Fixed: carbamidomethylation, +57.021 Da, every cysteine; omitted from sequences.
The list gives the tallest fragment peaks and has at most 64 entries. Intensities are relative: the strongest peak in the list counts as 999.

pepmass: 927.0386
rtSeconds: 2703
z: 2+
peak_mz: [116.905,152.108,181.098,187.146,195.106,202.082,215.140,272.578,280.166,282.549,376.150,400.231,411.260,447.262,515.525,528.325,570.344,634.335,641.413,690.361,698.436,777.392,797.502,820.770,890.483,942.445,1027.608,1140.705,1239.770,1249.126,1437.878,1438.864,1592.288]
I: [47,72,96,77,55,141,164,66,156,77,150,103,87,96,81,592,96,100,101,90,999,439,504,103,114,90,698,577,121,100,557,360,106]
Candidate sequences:
#1 LTNSPTVIVMVGLPARGK | confident
PTMs: none; Precursor error: +1.2 ppm; Bonds covered: 9 of 17; Source protein: 6-phosphofructo-2-kinase/fructose-2,6-bisphosphatase 3 (PFKFB3, Q16875); Residues: 31-48; Protein's organism: Homo sapiens; Observed mass: 1852.063 Da; Order taken from the database: L1-T2, N3-S4, P5-T6, V9-M10, P14-K18
Peak annotations: 528.325 = y5, 641.413 = y6, 698.436 = y7, 797.502 = y8, 1027.608 = y10, 1140.705 = y11, 1239.770 = y12, 1437.878 = y14, 215.140 = b2, 187.146 = a2, 202.082 = int NS, 411.260 = int PTVI

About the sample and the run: Sample source (organism): Homo sapiens. Enzymatic digestion was performed using trypsin. Spectra were acquired by HCD fragmentation.